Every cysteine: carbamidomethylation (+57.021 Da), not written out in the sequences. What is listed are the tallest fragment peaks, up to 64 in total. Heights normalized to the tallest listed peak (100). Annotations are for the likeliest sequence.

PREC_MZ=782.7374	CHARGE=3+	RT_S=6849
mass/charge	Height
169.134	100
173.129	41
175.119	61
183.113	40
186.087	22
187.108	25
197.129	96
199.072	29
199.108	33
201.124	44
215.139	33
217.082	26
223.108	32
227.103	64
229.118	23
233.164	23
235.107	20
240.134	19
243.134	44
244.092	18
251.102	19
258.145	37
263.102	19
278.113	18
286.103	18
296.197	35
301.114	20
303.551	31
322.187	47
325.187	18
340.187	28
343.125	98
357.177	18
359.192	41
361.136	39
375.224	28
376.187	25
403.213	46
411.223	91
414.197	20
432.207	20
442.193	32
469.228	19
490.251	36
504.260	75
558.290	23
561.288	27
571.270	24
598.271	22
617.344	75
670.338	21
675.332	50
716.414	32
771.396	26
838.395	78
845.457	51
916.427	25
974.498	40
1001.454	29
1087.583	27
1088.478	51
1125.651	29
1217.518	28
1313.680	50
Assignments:
175.119 y1 +R
403.213 y3 +PM
504.260 y4 +T
617.344 y5 +L
716.414 y6 +V
845.457 y7 +E
974.498 y8 +E
1087.583 y9 +L
1313.680 y11 +PE
571.270 b6
670.338 b7 +V
244.092 internal GGE
340.187 internal PEL
357.177 internal GGEL
469.228 internal PELE
598.271 internal PELEE
Proposed peptides:
* VGGELDVYTVPELEEVLTPMR - 0.99
Molecular formula: C104H168N24O35S; Calculated mass: 2345.1825 Da; Precursor error: +3.4 ppm; Taxon: Staphylococcus aureus; Residues the ladder does not order: V1-D6, Y8-V10, P11-E12, P19-M20

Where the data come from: The sample derives from Staphylococcus aureus. The sample: strain: SA191REV (sequence type 239); material: cells; medium: LB. Digestion protease: trypsin. MS/MS acquired on Q Exactive HF.